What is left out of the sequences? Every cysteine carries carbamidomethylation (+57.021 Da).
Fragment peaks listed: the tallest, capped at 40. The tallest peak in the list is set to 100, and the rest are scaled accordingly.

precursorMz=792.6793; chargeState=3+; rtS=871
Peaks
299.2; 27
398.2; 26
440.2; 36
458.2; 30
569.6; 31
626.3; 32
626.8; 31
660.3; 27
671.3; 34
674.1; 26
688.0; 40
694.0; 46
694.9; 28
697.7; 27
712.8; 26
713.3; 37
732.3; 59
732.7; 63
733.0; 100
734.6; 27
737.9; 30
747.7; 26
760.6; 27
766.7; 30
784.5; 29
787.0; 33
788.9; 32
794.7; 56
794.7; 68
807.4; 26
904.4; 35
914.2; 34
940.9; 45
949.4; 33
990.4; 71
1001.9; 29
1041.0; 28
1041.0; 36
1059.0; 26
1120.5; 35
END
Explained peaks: 398.2 = y3 | 440.2 = b5 | 626.3 = b7 or y11++ | 660.3 = b20+++ | 713.3 = b8 | 732.3 = y13++ | 787.0 = parent-H2O+++ | 904.4 = y17++ | 940.9 = b19++ | 990.4 = b20++ | 1041.0 = b21++ | 1120.5 = y22++
Assignment: HGASSEGSLSPDTRSHASDVTDY
Conf.: 90%
Close rivals: -
PTMs: none
Theoretical neutral mass: 2375.0262 Da
Mass error: -4.2 ppm
Bonds covered: 8 of 22
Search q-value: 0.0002
Protein: Actin-binding protein WASF3 (WASF3, Q9UPY6)
Taxon: Homo sapiens
Observed mass: 2375.016 Da

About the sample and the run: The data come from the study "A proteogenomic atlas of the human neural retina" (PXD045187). The biological source of the sample is Homo sapiens. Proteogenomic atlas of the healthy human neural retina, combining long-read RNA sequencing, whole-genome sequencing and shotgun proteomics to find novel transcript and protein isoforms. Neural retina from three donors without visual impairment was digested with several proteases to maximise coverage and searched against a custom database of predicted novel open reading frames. Experimental condition: material: neural retina; clinical group: healthy (no visual impairment). The protein sample was treated with chymotrypsin for digestion. Acquisition instrument: timsTOF Pro 2. Fragments were measured at unit resolution, so match them within 0.5 m/z.